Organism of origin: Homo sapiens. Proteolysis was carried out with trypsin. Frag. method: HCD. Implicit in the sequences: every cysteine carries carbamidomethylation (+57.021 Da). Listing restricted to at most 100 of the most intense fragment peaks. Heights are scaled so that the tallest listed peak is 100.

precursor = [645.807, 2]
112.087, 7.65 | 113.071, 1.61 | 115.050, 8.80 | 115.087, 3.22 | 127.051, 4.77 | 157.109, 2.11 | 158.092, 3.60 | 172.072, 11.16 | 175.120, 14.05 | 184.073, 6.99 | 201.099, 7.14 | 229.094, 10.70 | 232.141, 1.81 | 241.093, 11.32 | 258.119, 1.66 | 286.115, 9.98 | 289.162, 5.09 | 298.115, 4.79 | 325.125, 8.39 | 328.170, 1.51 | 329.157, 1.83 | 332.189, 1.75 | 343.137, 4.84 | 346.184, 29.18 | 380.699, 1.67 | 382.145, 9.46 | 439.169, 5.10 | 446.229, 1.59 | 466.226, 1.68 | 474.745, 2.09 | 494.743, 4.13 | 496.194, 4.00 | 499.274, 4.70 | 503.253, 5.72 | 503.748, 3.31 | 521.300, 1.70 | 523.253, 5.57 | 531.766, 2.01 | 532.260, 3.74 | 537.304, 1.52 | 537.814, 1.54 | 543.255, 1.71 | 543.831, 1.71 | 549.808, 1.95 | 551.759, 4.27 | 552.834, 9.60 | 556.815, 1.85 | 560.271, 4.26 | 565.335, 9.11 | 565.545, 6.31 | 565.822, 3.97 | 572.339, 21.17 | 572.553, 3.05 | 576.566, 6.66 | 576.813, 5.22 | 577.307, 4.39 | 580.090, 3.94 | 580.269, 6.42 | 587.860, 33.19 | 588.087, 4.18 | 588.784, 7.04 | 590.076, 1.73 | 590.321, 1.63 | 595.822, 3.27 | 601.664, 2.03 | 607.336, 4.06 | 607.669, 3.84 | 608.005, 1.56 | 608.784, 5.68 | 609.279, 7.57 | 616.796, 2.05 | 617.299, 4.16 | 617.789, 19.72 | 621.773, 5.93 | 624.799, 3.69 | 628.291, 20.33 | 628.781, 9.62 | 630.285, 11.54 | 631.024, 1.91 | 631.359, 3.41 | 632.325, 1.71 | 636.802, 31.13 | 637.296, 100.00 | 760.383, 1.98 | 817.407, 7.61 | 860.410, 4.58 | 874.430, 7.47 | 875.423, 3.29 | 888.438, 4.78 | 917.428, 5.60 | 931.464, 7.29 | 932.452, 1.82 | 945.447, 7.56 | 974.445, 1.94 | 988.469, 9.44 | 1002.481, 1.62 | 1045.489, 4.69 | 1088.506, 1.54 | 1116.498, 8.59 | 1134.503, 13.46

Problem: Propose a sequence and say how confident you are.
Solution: GGGGGGGGGNFR(me)GGGR
Certainty: 99%

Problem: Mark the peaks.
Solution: {"y1": 175.120, "y2": 232.141, "y3": 289.162, "y4": 346.184, "y9 2+": 446.229, "y10 2+": 474.745, "y11 2+": 503.253, "y12 2+": 531.766, "y13 2+": 560.271, "y14 2+": 588.784, "y15 2+": 617.299, "b2": 115.050, "b3": 172.072, "b4": 229.094, "b5": 286.115, "b6": 343.137, "b15": 1116.498, "y1-H2O": 157.109, "y1-NH3": 158.092, "y4-NH3": 329.157, "y5-NH3": 499.274, "y7-NH3": 760.383, "y8-NH3": 817.407, "y9-NH3": 874.430, "y10-NH3": 931.464, "y10-NH3 2+": 466.226, "y11-NH3": 988.469, "y11-NH3 2+": 494.743, "y12-NH3": 1045.489, "y12-NH3 2+": 523.253, "y13-NH3 2+": 551.759, "y14-NH3 2+": 580.269, "y15-NH3 2+": 608.784, "b6-H2O": 325.125, "b7-H2O": 382.145, "b8-H2O": 439.169, "b9-H2O": 496.194, "a4": 201.099, "a5": 258.119, "a15": 1088.506, "precursor-H2O 2+": 636.802, "precursor-NH3 2+": 637.296, "immonium R-NH3": 112.087}

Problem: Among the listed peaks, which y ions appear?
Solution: y1, y2, y3, y4, y9, y10, y11, y12, y13, y14 and y15.

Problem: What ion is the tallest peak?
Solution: Peak m/z 637.296 -> precursor-NH3 2+: the whole peptide after loss of ammonia.